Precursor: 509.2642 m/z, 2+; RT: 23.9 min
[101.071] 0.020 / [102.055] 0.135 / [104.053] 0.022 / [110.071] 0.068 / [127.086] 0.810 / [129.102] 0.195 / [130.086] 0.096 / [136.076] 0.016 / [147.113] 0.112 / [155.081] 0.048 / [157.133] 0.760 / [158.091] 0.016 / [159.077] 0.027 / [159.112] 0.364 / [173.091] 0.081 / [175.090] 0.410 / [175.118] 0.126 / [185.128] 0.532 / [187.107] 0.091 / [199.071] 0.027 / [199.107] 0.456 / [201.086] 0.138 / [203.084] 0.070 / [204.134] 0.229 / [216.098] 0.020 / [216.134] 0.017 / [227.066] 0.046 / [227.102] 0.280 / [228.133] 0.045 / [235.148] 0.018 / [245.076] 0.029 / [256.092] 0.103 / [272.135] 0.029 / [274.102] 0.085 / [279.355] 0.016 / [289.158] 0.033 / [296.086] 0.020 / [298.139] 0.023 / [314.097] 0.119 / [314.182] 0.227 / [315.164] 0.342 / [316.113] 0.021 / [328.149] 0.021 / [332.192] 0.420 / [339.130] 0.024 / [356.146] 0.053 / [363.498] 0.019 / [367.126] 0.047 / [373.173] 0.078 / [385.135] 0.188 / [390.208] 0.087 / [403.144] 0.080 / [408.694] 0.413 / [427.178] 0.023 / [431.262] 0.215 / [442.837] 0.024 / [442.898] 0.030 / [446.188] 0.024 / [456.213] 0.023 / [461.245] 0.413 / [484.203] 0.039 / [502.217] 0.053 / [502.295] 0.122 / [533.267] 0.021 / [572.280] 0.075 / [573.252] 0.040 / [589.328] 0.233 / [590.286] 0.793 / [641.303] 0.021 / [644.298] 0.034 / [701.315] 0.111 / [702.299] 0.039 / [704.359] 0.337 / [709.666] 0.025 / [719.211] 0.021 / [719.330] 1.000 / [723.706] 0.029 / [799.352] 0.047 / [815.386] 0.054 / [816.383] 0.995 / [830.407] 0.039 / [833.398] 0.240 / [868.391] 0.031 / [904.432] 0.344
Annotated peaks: y1 147.113 | y2 204.134 | y3 332.192 | y4 431.262 | y5 502.295 | y6 589.328 | y7 704.359 | y8 833.398 | y9 904.432 | b2 185.128 | y1-H2O 129.102 | y1-NH3 130.086 | y2-NH3 187.107 | y3-H2O 314.182 | y3-NH3 315.164 | y8-H2O 815.386 | a2 157.133 | int SA 159.077 | int AE-CO 173.091 | int AE 201.086 | int ED-H2O 227.066 | int VQ 228.133 | int ED 245.076 | int DSA-H2O 256.092 | int DSA 274.102 | int AED 316.113 | int DSAV 373.173 | int AEDS 403.144 | imm Q 101.071 | imm E 102.055
Candidates:
#1 LAEDSAVQGK (prob. 99%)
Error: +0.0 ppm; Backbone bonds with an ion: 9 of 9
Probable co-eluting peptide: AMPEEATNR/2 at m/z 509.73, with y1 175.118 | b2 203.084 | y3 390.208 | y4 461.245 | y5 590.286 | y6 719.330 | y7 816.383

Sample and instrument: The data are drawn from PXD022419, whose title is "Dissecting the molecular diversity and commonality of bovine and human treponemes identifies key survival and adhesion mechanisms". Proteolysis was carried out with trypsin. Instrument | Q Exactive.